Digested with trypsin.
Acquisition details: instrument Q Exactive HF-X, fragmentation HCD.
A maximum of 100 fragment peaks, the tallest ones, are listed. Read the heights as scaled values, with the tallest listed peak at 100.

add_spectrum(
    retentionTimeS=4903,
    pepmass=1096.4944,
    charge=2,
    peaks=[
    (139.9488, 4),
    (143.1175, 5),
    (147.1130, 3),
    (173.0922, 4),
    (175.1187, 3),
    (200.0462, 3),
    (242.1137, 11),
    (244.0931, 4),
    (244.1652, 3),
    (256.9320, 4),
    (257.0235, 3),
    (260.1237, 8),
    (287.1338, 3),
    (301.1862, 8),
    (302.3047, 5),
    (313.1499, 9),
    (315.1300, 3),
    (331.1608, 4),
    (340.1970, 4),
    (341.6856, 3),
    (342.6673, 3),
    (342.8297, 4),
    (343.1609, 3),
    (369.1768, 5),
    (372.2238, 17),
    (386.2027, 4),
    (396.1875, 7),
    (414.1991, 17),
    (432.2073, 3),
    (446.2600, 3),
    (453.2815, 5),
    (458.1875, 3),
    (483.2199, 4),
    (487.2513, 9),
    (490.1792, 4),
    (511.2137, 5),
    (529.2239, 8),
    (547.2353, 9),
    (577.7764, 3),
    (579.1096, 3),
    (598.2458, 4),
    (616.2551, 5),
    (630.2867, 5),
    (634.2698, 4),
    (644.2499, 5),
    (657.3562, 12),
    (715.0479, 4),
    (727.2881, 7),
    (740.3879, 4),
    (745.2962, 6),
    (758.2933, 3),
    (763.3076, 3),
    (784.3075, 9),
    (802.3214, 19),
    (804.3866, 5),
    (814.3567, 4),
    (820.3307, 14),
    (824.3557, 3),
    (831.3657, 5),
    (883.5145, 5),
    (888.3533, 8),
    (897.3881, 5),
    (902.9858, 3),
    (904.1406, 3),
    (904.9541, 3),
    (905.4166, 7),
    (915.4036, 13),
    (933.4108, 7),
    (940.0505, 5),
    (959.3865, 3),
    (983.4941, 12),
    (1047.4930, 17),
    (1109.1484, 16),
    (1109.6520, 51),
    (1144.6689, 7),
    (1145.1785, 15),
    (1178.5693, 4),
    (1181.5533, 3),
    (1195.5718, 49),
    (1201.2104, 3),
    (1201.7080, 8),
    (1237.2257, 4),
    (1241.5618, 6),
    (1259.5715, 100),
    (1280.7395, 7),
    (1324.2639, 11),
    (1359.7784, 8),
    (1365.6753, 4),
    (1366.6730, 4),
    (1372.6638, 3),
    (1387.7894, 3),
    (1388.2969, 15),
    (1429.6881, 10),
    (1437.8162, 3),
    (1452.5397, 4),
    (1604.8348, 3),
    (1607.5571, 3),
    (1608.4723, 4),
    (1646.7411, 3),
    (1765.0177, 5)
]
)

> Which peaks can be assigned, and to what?
147.1130,y1
244.1652,y2
301.1862,y3
372.2238,y4
487.2513,y5
657.3562,y7
804.3866,y8
1047.4930,y10
1259.5715,y12
630.2867,y12++
1372.6638,y13
1429.6881,y14
260.1237,b3
331.1608,b4
432.2073,b5
547.2353,b6
634.2698,b7
763.3076,b8
820.3307,b9
933.4108,b10
740.3879,y8-CH4SO
983.4941,y10-CH4SO
1195.5718,y12-CH4SO
1241.5618,y12-H2O
1365.6753,y14-CH4SO
242.1137,b3-H2O
313.1499,b4-H2O
414.1991,b5-H2O
529.2239,b6-H2O
616.2551,b7-H2O
745.2962,b8-H2O
802.3214,b9-H2O
915.4036,b10-H2O
905.4166,a10
173.0922,internal TA
244.0931,internal DAG
1366.6730,y14-CH4SO isotope

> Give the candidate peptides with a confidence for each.
TGTATDSEGIPDGWM[+15.9949]GLDAGPK, probability 0.99